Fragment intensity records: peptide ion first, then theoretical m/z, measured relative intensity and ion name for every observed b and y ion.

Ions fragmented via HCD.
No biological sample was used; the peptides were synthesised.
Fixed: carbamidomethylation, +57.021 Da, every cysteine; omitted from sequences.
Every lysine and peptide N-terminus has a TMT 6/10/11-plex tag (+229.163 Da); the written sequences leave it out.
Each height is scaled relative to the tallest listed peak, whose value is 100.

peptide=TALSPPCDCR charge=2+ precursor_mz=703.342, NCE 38
175.119	11	y1+
331.218	18	b1+
335.150	100	y2+
402.255	28	b2+
402.660	1	y6++
450.177	2	y3+
515.339	28	b3+
602.371	37	b4+
707.260	3	y5+
804.313	15	y6+
891.345	8	y7+
956.507	1	b7+
1004.429	5	y8+
1071.534	7	b8+
1075.466	6	y9+
1231.565	2	b9+

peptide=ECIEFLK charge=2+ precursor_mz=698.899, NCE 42
359.213	88	b1+
376.276	100	y1+
489.360	37	y2+
519.243	90	b2+
632.328	32	b3+
636.428	30	y3+
761.370	75	b4+
765.471	21	y4+
878.555	7	y5+
908.439	32	b5+
1021.523	12	b6+
1038.586	9	y6+

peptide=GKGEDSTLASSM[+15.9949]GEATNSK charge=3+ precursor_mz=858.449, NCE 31
287.192	1	b1+
376.276	18	y1+
415.760	6	b4++
463.308	24	y2+
473.274	81	b5++
516.790	8	b6++
541.771	3	y8++
567.314	41	b7++
577.351	37	y3+
585.287	3	y9++
623.856	67	b8++
628.803	2	y10++
644.450	2	b2+
659.374	100	b9++
664.322	2	y11++
678.398	50	y4+
702.890	46	b10++
746.406	31	b11++
749.435	52	y5+
819.924	14	b12++
848.435	14	b13++
878.478	13	y6+
912.956	32	b14++
935.500	51	y7+
945.541	10	b5+
948.475	11	b15++
998.999	8	b16++
1032.573	4	b6+
1056.020	4	b17++
1082.535	9	y8+
1099.536	3	b18++
1133.620	7	b7+
1169.567	10	y9+
1246.704	15	b8+
1256.599	16	y10+
1317.741	16	b9+
1327.636	10	y11+
1404.773	7	b10+
1440.720	2	y12+
1491.806	4	b11+
1628.800	6	y14+

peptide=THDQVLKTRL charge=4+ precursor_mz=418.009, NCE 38
132.102	5	y1+
234.642	79	b2++
288.203	6	y2+
292.156	78	b3++
331.218	85	b1+
356.185	66	b4++
373.758	100	y4++
389.251	17	y3+
405.719	8	b5++
427.596	4	b7+++
430.300	96	y5++
446.940	3	y9+++
468.277	43	b2+
479.834	69	y6++
543.863	56	y7++
583.304	65	b3+
601.377	47	y8++
669.906	3	y9++
711.362	8	b4+
746.509	3	y4+
859.593	3	y5+

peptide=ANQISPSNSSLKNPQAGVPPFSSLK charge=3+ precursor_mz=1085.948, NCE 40
301.207	19	b1+
376.276	36	y1+
415.250	25	b2+
454.276	3	y6++
489.360	14	y2+
502.803	9	y7++
543.309	63	b3+
576.392	17	y3+
656.393	34	b4+
663.424	23	y4+
743.425	33	b5+
810.492	13	y5+
843.483	10	b12++
900.504	16	b13++
907.545	31	y6+
927.510	3	b7+
949.031	2	b14++
1004.598	100	y7+
1013.060	5	b15++
1041.553	7	b8+
1048.579	3	b16++
1077.089	7	b17++
1103.666	2	y8+
1126.624	3	b18++
1128.585	4	b9+
1160.688	5	y9+
1215.617	7	b10+
1231.725	4	y10+
1300.726	3	y21++
1328.701	5	b11+
1440.785	1	b24++
1456.836	4	y12+
1685.959	1	b12+
1800.002	2	b13+

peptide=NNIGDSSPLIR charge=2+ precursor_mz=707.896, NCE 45
175.119	100	y1+
288.203	11	y2+
344.213	43	b1+
401.287	3	y3+
458.256	63	b2+
498.340	23	y4+
571.340	24	b3+
585.372	7	y5+
628.362	11	b4+
672.404	72	y6+
743.389	44	b5+
787.431	2	y7+
830.421	15	b6+
844.452	11	y8+
917.453	23	b7+
957.536	4	y9+
1071.579	3	y10+
1127.589	3	b9+

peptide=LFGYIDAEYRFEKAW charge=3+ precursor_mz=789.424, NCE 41
205.097	14	y1+
276.134	5	y2+
343.254	100	b1+
490.323	38	b2+
533.306	4	y6++
547.344	53	b3+
614.837	56	y7++
633.392	26	y3+
710.407	71	b4+
714.877	65	y9++
762.435	16	y4+
823.492	16	b5+
867.440	3	b12++
909.503	26	y5+
938.518	67	b6+
938.975	5	y13++
1009.556	14	b7+
1012.509	23	y14++
1065.604	4	y6+
1138.598	14	b8+

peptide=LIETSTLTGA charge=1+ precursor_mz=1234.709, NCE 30
343.254	73	b1+
456.338	63	b2+
585.381	100	b3+
686.429	62	b4+
773.461	63	b5+
874.508	93	b6+
987.592	84	b7+
1088.640	69	b8+
1145.661	19	b9+

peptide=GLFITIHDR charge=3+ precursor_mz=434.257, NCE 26
175.119	13	y1+
214.106	18	y3++
270.648	12	y4++
287.192	2	b1+
290.146	9	y2+
321.172	20	y5++
377.714	4	y6++
400.276	29	b2+
427.205	66	y3+
506.313	1	b7++
540.289	39	y4+
547.344	100	b3+
563.827	2	b8++
641.337	67	y5+
660.428	35	b4+
754.421	6	y6+
761.476	23	b5+
874.560	4	b6+

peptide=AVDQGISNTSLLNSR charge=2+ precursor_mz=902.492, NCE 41
175.119	38	y1+
262.151	15	y2+
301.207	100	b1+
376.194	11	y3+
400.276	32	b2+
489.278	12	y4+
515.303	96	b3+
602.362	8	y5+
643.361	24	b4+
689.394	12	y6+
700.383	59	b5+
790.442	7	y7+
813.467	26	b6+
900.499	11	b7+
991.517	10	y9+
1014.542	7	b8+
1104.601	3	y10+
1115.589	3	b9+
1161.622	9	y11+
1202.621	3	b10+
1289.681	20	y12+
1404.708	5	y13+
1503.776	3	y14+

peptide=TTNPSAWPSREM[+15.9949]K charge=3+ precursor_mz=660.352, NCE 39
331.218	57	b1+
376.276	49	y1+
432.266	32	b2+
496.773	5	y6++
523.311	5	y2+
546.308	100	b3+
643.361	6	b4+
652.354	5	y3+
664.351	18	b10++
717.374	8	y10++
728.873	8	b11++
730.393	25	b5+
801.430	86	b6+
824.919	4	y12++
895.487	4	y5+
987.510	19	b7+
1603.774	3	b12+

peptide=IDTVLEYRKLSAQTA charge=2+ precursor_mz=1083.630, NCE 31
343.254	26	b1+
458.281	56	b2+
559.329	14	b3+
633.872	9	y9++
658.397	17	b4+
771.481	17	b5+
788.977	11	b9++
845.519	28	b10++
854.993	100	y13++
889.035	17	b11++
900.524	38	b6+
912.507	10	y14++
924.553	33	b12++
947.572	5	y7+
988.583	69	b13++
1039.107	41	b14++
1103.673	9	y8+
1266.737	29	y9+
1395.779	8	y10+
1508.863	6	y11+
1708.979	11	y13+

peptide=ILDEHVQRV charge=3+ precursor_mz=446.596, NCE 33
118.086	1	y1+
274.187	6	y2+
319.690	35	y5++
343.254	14	b1+
384.212	25	y6++
402.246	70	y3+
419.237	26	b5++
441.725	1	y7++
456.338	10	b2+
468.771	3	b6++
498.267	3	y8++
501.314	74	y4+
532.801	2	b7++
571.365	100	b3+
638.373	9	y5+
700.408	48	b4+
767.416	2	y6+
837.467	2	b5+
882.443	2	y7+
995.527	2	y8+